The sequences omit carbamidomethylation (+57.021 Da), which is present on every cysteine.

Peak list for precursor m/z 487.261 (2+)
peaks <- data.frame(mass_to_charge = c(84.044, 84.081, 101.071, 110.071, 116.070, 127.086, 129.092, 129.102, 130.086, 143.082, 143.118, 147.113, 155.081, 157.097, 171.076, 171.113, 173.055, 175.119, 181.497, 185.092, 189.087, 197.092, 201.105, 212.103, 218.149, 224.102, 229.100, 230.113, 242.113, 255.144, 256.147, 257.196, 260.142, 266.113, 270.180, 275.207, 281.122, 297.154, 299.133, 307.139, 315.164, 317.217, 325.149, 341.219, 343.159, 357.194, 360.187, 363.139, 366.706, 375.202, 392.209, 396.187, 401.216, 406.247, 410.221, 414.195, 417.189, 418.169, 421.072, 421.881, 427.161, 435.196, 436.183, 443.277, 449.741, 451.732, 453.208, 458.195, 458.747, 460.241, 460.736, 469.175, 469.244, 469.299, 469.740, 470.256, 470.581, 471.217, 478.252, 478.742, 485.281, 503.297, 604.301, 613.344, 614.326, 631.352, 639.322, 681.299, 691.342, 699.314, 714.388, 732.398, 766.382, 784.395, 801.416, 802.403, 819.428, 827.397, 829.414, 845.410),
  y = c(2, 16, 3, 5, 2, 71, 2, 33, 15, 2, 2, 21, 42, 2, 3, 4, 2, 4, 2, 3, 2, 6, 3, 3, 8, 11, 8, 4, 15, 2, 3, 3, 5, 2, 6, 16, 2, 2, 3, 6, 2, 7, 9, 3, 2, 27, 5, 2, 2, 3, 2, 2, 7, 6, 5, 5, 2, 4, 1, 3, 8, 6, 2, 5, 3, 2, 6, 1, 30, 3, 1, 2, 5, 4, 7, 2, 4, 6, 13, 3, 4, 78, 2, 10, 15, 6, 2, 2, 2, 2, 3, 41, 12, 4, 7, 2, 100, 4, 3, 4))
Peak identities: y1 147.113, y2 275.207, y3 406.247, y4 503.297, y5 631.352, y6 732.398, y6^2 366.706, y7 819.428, y7^2 410.221, y8^2 458.747, b2 155.081, b3 242.113, b4 343.159, b5 471.217, b7 699.314, b8 827.397, y1-18 129.102, y1-17 130.086, y2-18 257.196, y5-17 614.326, y6-18 714.388, y7-18 801.416, y7-17 802.403, y7-18^2 401.216, y8-18^2 449.741, b3-18 224.102, b4-18 325.149, b5-18 453.208, b7-18 681.299, a2 127.086, a4 315.164, prec-18^2 478.252, prec-17^2 478.742, PS-28 internal 157.097, ST-18 internal 171.076, PS internal 185.092, ST internal 189.087, PM-28 internal 201.105, TQ-18 internal 212.103, PM internal 229.100, TQ internal 230.113, MK internal 260.142, PMK internal 357.194, PSTQ internal 414.195, imm Q-17 84.044, imm K-17 84.081, imm Q 101.071
Potential peptides:
1. GPSTQPMKK (0.99)
Mods: none; Formula: C41H72N12O13S; Share of listed intensity explained: 78%; Cleavages seen: 8 of 8; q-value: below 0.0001; Protein's organism: Toxoplasma gondii; Neutral mass: 972.507 Da; Residues the ladder does not order: none

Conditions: Origin (species): Toxoplasma gondii ME49. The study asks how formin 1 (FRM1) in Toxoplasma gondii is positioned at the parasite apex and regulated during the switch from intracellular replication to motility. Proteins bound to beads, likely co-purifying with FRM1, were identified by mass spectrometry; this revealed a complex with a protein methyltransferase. Sample conditions: strain: ME49; extract: in-gel tryptic digest. Proteins were proteolysed with trypsin. Measurements were performed with Orbitrap Eclipse as the instrument.